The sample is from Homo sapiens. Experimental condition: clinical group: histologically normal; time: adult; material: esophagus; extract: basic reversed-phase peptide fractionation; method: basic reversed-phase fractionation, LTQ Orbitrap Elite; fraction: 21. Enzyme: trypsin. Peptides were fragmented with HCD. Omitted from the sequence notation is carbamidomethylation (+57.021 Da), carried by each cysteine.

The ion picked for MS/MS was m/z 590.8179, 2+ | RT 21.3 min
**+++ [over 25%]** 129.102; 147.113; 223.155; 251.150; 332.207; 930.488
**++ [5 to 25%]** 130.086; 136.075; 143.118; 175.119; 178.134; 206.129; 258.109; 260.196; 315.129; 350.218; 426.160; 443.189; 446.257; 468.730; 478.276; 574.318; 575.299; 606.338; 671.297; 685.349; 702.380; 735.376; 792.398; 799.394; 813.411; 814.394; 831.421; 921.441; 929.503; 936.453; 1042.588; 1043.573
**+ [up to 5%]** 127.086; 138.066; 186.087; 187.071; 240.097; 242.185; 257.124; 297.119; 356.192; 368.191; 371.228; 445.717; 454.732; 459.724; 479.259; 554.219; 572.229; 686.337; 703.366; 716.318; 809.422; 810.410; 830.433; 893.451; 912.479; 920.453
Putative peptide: HLVQQEGQ[Deamidated]LK
Match confidence: 99%
PTMs: deamidation on Q8
Chemical formula: C51H85N15O17
Error: -3.0 ppm
Explained intensity: 75%
Bonds covered: 9 of 9
Measured neutral mass: 1179.621 Da
Peak annotations: 129.10 is y1-H2O; 130.09 is y1-NH3; 147.11 is y1; 187.07 is EG internal; 223.16 is a2; 240.10 is QE-H2O internal; 242.19 is y2-H2O; 251.15 is b2; 257.12 is QQ internal; 258.11 is QE internal; 260.20 is y2; 297.12 is QEG-H2O internal; 315.13 is QEG internal; 332.21 is b3-H2O; 350.22 is b3; 356.19 is VQQ internal; 368.19 is b6^2; 371.23 is y3-H2O; 443.19 is QQEG internal; 446.26 is y4; 478.28 is b4; 575.30 is y5; 606.34 is b5; 685.35 is y6-H2O; 686.34 is y6-NH3; 703.37 is y6; 735.38 is b6; 792.40 is b7; 813.41 is y7-H2O; 814.39 is y7-NH3; 831.42 is y7; 893.45 is a8; 912.48 is y8-H2O; 921.44 is b8; 930.49 is y8; 1043.57 is y9